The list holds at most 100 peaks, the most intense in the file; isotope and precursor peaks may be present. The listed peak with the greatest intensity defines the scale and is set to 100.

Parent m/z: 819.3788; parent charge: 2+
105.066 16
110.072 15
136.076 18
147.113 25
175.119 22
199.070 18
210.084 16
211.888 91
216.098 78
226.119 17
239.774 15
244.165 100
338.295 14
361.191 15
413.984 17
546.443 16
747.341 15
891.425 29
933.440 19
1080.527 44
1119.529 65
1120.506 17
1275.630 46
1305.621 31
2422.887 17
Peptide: SQM[+15.9949]GVDIEQNFEPK
Reliability: strong
PTMs: oxidation on M3; Formula: C69H108N18O26S; Theoretical neutral mass: 1636.7403 Da; Backbone bonds with an ion: 6 of 13; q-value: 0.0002; Organism: Bacillus subtilis; Measured neutral mass: 1636.743 Da; Order not fixed by the main ion series: S1-Q2, G4-V5, D6-I7, E8-E12
Identified fragments:
244.165 → y2+
216.098 → b2+
1119.529 → y9+
1275.630 → y11+
891.425 → y7+
147.113 → y1+
199.070 → b2-NH3+
747.341 → b7+

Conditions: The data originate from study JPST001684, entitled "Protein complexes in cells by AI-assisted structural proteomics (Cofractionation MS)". Sample from Bacillus subtilis subsp. subtilis str. 168. Recorded for this sample: strain: 168. Proteolysis: trypsin. Run on Q Exactive.